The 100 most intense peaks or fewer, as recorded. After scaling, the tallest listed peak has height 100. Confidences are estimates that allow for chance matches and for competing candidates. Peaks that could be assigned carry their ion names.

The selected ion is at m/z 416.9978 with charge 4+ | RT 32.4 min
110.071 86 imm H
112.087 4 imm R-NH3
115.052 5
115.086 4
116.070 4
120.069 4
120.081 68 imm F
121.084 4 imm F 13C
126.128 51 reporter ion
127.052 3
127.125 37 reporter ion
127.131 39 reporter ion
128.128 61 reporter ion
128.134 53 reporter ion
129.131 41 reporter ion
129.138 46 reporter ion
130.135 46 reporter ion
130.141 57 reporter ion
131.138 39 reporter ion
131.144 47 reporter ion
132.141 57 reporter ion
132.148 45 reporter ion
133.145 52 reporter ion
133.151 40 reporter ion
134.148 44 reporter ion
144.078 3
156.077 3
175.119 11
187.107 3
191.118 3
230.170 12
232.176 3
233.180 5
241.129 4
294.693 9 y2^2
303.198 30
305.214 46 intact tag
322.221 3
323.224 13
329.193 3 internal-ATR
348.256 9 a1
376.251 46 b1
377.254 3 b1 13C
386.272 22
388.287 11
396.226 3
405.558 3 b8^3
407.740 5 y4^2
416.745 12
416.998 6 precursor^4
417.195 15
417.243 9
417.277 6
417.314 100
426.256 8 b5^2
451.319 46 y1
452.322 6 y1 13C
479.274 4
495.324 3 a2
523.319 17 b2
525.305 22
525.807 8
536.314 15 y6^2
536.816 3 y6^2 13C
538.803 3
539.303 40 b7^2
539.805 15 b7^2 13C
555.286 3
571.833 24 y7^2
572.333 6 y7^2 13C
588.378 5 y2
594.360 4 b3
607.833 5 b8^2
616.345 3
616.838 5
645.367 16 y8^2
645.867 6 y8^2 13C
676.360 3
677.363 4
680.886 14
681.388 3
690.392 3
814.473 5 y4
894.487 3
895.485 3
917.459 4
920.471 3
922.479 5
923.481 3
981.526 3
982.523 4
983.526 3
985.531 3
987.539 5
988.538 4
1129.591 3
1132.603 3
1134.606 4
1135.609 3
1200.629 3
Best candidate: [+304.2071]-AFATRPEHK[+304.2071]
Match confidence: 0.99
Modified residues: a TMTpro tag on the N-terminus and a TMTpro tag on K9 | Elemental formula: C63[13C]14H123N17[15N]4O19 | Calculated mass: 1663.9655 Da | Mass error: -2.1 ppm | Bond coverage: 6 of 8 | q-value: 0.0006 | Protein match: Caspase-4 (CASP4, P49662) | Residues the ladder does not order: T4-R5, P6-E7

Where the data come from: The sample comes from Homo sapiens. The proteins underwent trypsin digestion. The instrument was Orbitrap Exploris 480, and the fragmentation method was HCD.